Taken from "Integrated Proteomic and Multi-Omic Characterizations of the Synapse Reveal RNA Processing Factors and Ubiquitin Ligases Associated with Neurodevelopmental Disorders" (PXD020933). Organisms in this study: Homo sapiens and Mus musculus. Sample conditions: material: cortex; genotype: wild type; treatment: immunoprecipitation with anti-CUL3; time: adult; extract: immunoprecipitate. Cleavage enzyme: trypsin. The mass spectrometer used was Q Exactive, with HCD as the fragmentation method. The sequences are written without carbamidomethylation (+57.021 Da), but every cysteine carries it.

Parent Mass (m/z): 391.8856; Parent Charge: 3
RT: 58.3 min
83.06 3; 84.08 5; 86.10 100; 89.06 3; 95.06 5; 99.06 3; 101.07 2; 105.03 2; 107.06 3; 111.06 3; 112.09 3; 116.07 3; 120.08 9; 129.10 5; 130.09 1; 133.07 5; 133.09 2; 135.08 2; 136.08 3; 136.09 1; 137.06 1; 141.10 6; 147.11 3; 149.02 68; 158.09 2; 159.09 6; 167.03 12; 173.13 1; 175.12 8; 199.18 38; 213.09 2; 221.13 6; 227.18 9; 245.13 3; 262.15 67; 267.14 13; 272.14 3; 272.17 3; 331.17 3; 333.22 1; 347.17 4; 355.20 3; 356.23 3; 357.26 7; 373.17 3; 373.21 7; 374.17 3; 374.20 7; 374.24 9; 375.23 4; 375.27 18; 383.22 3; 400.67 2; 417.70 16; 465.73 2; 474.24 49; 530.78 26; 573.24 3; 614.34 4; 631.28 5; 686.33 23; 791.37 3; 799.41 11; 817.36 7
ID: ILLWDRDSR
Certainty: tentative
Also possible: LLLWDRDSR (tentative)
Mass alone cannot separate the I and L versions.
Precursor neutral mass: 1172.635 Da
Peak annotations (first sequence): 86.10 -> immonium L/I | 262.15 -> y2 | 474.24 -> y7(2+) | 199.18 -> a2 | 530.78 -> y8(2+) | 417.70 -> y6(2+) | 267.14 -> y4(2+) | 227.18 -> b2 | 175.12 -> y1 | 817.36 -> y6-NH3 | 159.09 -> immonium W | 631.28 -> y5-NH3 | 112.09 -> immonium R-NH3 | 272.14 -> int DR | 573.24 -> int WDRD | 245.13 -> y2-NH3 | 465.73 -> y7-NH3(2+) | 158.09 -> y1-NH3